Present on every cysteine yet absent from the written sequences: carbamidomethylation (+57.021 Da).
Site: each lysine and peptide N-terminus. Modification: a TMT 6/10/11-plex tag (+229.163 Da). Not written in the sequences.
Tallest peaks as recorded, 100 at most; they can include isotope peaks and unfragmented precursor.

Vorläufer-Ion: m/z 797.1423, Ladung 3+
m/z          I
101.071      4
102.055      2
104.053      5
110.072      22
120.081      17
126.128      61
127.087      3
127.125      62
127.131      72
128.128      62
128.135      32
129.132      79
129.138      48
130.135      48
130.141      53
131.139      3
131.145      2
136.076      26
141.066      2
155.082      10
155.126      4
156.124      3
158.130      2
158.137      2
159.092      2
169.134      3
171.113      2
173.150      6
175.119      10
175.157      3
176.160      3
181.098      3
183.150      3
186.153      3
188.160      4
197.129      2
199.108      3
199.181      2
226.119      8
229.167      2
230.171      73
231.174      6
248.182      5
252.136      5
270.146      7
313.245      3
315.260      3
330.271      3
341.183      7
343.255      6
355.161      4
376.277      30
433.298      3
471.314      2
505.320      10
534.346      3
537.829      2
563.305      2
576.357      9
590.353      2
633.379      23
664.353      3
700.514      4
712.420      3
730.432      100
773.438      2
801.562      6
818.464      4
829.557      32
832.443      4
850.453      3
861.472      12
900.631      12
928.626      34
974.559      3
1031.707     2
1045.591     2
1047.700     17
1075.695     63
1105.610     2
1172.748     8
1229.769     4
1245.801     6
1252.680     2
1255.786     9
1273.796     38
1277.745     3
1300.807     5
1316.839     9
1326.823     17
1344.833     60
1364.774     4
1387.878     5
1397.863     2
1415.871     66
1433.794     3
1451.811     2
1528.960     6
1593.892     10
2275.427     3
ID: LKEVFPTAALMPGAEK
Reliability: firm
Modified residues: only the fixed ones | Elemental formula: C102[13C]12H188N21[15N]3O28S | Monoisotopic mass: 2388.4059 Da | Precursor mass error: -0.4 ppm | Share of listed intensity explained: 87% | Cleavages seen: 15 of 15 | Source protein: Pseudouridine-5'-phosphatase (PUDP, Q08623) | Location: 82-97 | Protein's organism: Homo sapiens | Precursor neutral mass: 2388.405 Da
Peaks accounted for: 730.43 (y5) | 129.13 (reporter) | 230.17 (intact tag) | 127.13 (reporter) | 1415.87 (b9) | 1075.70 (b5) | 128.13 (reporter) | 127.13 (reporter) | 126.13 (reporter) | 1344.83 (b8) | 130.14 (reporter) | 130.14 (reporter) | 129.14 (reporter) | 1273.80 (b7) | 928.63 (b4) | 128.14 (reporter) | 829.56 (b3) | 376.28 (y1) | 633.38 (y4) | 1047.70 (a5) | 1326.82 (b8-H2O) | 120.08 (immonium F) | 861.47 (y6) | 900.63 (a4) | 505.32 (y2) | 155.08 (internal-PG) | 1316.84 (a8) | 1255.79 (b7-H2O) | 576.36 (y3) | 226.12 (internal-PGA) | 1172.75 (b6) | 341.18 (internal-PTAA) | 270.15 (internal-PTA) | 801.56 (a3) | 1245.80 (a7) | 343.26 (b1) | 1528.96 (b10) | 231.17 (intact tag+i) | 252.14 (internal-PTA-H2O) | 104.05 (immonium M) | 1387.88 (a9) | 700.51 (b2) | 355.16 (internal-PGAE) | 181.10 (internal-PT-H2O) | 315.26 (a1) | 974.56 (y7) | 712.42 (y5-H2O) | 131.14 (reporter) | 127.09 (internal-PG-CO) | 199.11 (internal-PT) | 102.06 (immonium E) | 131.15 (reporter) | 1045.59 (y8) | 1397.86 (b9-H2O) | 171.11 (internal-PT-CO)

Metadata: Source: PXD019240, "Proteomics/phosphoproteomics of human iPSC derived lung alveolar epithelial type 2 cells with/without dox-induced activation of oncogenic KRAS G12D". Sample organism: Homo sapiens. Conditions of this sample: strain: iPSC line with NKX2-1 GFP and SFTPC tdTomato reporters; material: iPSC-derived alveolar epithelial type 2 cells; genotype: doxycycline-inducible KRAS G12D in AAVS1; extract: whole proteome; tmt mix: doxycycline vs vehicle. Digestion: trypsin. Instrument for these spectra: Q Exactive HF-X. Fragment m/z values are singly charged equivalents where a charge could be assigned, and as recorded otherwise.